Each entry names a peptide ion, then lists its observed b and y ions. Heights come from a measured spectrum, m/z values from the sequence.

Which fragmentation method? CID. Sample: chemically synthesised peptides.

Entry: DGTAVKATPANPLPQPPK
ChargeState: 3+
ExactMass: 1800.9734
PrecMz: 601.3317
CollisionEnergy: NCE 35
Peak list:
[1026.521]=22 (b11)
[912.479]=10 (b10)
[890.509]=8 (y8)
[843.981]=2 (y17++)
[828.441]=3 (b17++)
[815.470]=4 (y16++)
[779.915]=100 (b16++)
[776.466]=48 (y7)
[764.946]=19 (y15++)
[744.389]=32 (b8)
[731.388]=10 (b15++)
[729.427]=11 (y14++)
[679.414]=9 (y6)
[643.341]=2 (b7)
[618.833]=27 (b13++)
[615.846]=2 (y12++)
[580.327]=26 (y11++)
[572.304]=8 (b6)
[566.330]=86 (y5)
[562.291]=35 (b12++)
[529.803]=17 (y10++)
[513.764]=23 (b11++)
[481.277]=2 (y9++)
[469.277]=4 (y4)
[456.743]=3 (b10++)
[445.758]=19 (y8++)
[444.209]=5 (b5)
[421.224]=1 (b9++)
[388.737]=38 (y7++)
[345.140]=2 (b4)
[341.218]=10 (y3)
[283.668]=5 (y5++)
[274.103]=3 (b3)
[244.166]=2 (y2)

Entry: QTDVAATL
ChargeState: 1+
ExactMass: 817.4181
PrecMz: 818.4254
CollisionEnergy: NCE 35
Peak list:
[687.331]=100 (b7)
[589.319]=4 (y6)
[586.283]=69 (b6)
[515.246]=33 (b5)
[474.292]=4 (y5)
[444.209]=20 (b4)
[375.224]=1 (y4)
[345.140]=6 (b3)

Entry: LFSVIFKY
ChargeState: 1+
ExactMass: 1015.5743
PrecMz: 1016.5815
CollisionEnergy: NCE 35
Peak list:
[903.497]=4 (y7)
[835.508]=100 (b7)
[756.429]=27 (y6)
[707.413]=27 (b6)
[669.397]=6 (y5)
[570.329]=19 (y4)
[560.344]=27 (b5)
[457.245]=27 (y3)
[447.260]=21 (b4)
[348.192]=4 (b3)
[310.176]=5 (y2)

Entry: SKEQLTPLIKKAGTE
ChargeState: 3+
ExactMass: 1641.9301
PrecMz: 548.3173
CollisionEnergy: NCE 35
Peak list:
[1170.709]=1 (y11)
[1057.625]=4 (y10)
[1010.588]=2 (b9)
[956.578]=24 (y9)
[897.504]=8 (b8)
[859.525]=3 (y8)
[784.420]=1 (b7)
[748.446]=7 (b14++)
[746.441]=17 (y7)
[714.409]=100 (y13++)
[697.922]=2 (b13++)
[687.367]=12 (b6)
[669.411]=7 (b12++)
[649.888]=40 (y12++)
[633.893]=9 (b11++)
[633.357]=26 (y6)
[586.320]=21 (b5)
[529.316]=19 (y10++)
[505.798]=3 (b9++)
[505.262]=20 (y5)
[478.792]=35 (y9++)
[473.235]=2 (b4)
[430.266]=2 (y8++)
[392.714]=4 (b7++)
[373.724]=5 (y7++)
[345.177]=8 (b3)
[344.187]=3 (b6++)
[317.182]=3 (y6++)
[216.134]=16 (b2)

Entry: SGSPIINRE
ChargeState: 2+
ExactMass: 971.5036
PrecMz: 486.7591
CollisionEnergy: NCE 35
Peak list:
[828.457]=1 (y7)
[825.458]=6 (b8)
[741.425]=30 (y6)
[644.373]=5 (y5)
[555.314]=10 (b6)
[531.289]=20 (y4)
[443.243]=4 (y8++)
[442.230]=9 (b5)
[418.204]=17 (y3)
[414.732]=33 (y7++)
[413.233]=11 (b8++)
[371.216]=100 (y6++)
[329.146]=1 (b4)
[304.162]=3 (y2)
[232.093]=10 (b3)
[148.060]=3 (y1)
[145.061]=1 (b2)

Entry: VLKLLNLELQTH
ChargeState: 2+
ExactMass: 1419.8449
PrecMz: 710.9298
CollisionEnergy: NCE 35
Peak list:
[1265.783]=22 (b11)
[1208.700]=8 (y10)
[1164.735]=16 (b10)
[1080.605]=47 (y9)
[1036.677]=11 (b9)
[967.521]=65 (y8)
[923.592]=18 (b8)
[854.437]=63 (y7)
[794.550]=19 (b7)
[740.394]=24 (y6)
[681.466]=20 (b6)
[661.396]=19 (y11++)
[633.395]=8 (b11++)
[627.310]=35 (y5)
[604.854]=100 (y10++)
[567.423]=32 (b5)
[540.806]=1 (y9++)
[518.842]=2 (b9++)
[498.267]=22 (y4)
[484.264]=3 (y8++)
[454.339]=34 (b4)
[385.183]=7 (y3)
[341.255]=7 (b3)
[257.124]=10 (y2)

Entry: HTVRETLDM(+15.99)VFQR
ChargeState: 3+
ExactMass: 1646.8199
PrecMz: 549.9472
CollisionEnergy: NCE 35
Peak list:
[952.485]=4 (b8)
[837.458]=4 (b7)
[811.377]=6 (y6)
[755.888]=100 (y12++)
[737.361]=4 (b12++)
[724.374]=18 (b6)
[705.364]=30 (y11++)
[696.350]=34 (y5)
[673.332]=14 (b11++)
[655.830]=6 (y10++)
[599.798]=12 (b10++)
[513.258]=8 (y8++)
[494.283]=2 (b4)
[476.746]=50 (b8++)
[462.734]=4 (y7++)
[450.246]=18 (y3)
[419.233]=8 (b7++)
[406.192]=2 (y6++)
[362.690]=6 (b6++)
[348.679]=4 (y5++)
[303.178]=4 (y2)
[239.114]=6 (b2)
[175.119]=4 (y1)

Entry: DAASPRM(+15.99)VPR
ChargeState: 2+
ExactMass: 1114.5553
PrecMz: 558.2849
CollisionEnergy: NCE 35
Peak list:
[844.398]=3 (b8)
[598.294]=2 (b6)
[518.276]=3 (y4)
[500.771]=100 (y9++)
[465.253]=3 (y8++)
[386.218]=2 (y6++)
[345.140]=2 (b4)
[272.172]=2 (y2)
[258.108]=2 (b3)
[187.071]=2 (b2)

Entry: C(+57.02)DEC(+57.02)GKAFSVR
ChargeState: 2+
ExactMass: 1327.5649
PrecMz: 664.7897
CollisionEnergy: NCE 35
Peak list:
[1168.542]=2 (y10)
[1154.460]=10 (b10)
[1055.392]=4 (b9)
[1053.515]=18 (y9)
[968.360]=15 (b8)
[924.472]=50 (y8)
[821.292]=12 (b7)
[764.441]=63 (y7)
[750.255]=11 (b6)
[707.420]=17 (y6)
[622.160]=9 (b5)
[584.774]=22 (y10++)
[579.325]=100 (y5)
[565.138]=12 (b4)
[528.200]=29 (b9++)
[527.261]=49 (y9++)
[508.288]=51 (y4)
[484.684]=1 (b8++)
[462.740]=25 (y8++)
[405.107]=28 (b3)
[382.724]=1 (y7++)
[361.219]=29 (y3)
[354.214]=2 (y6++)
[290.166]=4 (y5++)
[276.065]=14 (b2)
[274.187]=5 (y2)